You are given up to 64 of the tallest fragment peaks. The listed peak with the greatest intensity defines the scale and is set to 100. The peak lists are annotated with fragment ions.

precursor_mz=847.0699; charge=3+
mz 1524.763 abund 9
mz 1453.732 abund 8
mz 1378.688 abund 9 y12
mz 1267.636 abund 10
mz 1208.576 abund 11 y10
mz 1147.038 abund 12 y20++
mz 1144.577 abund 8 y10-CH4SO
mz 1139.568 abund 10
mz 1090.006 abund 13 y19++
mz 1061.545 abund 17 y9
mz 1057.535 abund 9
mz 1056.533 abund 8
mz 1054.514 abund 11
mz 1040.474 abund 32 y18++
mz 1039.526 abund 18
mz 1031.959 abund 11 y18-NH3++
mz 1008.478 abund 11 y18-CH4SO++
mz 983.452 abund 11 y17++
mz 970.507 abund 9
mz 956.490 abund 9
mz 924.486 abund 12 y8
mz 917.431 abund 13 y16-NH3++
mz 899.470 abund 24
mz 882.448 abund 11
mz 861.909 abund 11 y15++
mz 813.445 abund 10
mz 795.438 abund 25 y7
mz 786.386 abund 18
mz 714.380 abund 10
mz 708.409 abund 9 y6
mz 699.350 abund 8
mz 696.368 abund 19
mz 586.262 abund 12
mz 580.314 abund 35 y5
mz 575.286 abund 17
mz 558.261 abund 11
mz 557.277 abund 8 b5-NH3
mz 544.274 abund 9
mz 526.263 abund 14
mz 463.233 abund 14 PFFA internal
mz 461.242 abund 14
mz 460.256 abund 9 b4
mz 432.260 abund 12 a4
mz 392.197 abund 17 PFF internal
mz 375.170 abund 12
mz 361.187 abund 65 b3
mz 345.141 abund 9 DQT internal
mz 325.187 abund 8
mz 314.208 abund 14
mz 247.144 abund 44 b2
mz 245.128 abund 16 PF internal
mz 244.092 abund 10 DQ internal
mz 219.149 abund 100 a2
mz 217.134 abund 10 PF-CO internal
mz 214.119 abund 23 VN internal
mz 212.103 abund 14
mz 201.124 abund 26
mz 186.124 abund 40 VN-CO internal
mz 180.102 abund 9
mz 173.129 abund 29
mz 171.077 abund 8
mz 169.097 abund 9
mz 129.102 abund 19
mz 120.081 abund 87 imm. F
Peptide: FVNVNDQTNEGIM[Oxidation]HESKPFFAV (very strong)
Modifications: oxidation on M13 | Error: +1.2 ppm | Matched intensity: 62% | Backbone bonds with an ion: 12 of 21 | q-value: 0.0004 | Protein match: Carbamoyl-phosphate synthase [ammonia], mitochondrial (CPS1, P31327) | Position in protein: 353-374 | Taxon: Homo sapiens | Precursor neutral mass: 2538.188 Da | Residues the ladder does not order: F1-V2, D6-Q7, T8-E10, G11-I12, P18-V22

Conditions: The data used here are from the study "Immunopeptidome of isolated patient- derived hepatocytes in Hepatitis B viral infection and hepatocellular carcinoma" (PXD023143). Species sampled: Homo sapiens. Conditions of this sample: extract: HLA-I bound peptides (immunoprecipitation). Data were acquired on peptides that had not been treated with a protease. Fragment spectra were generated by HCD and measured on Orbitrap Fusion Lumos.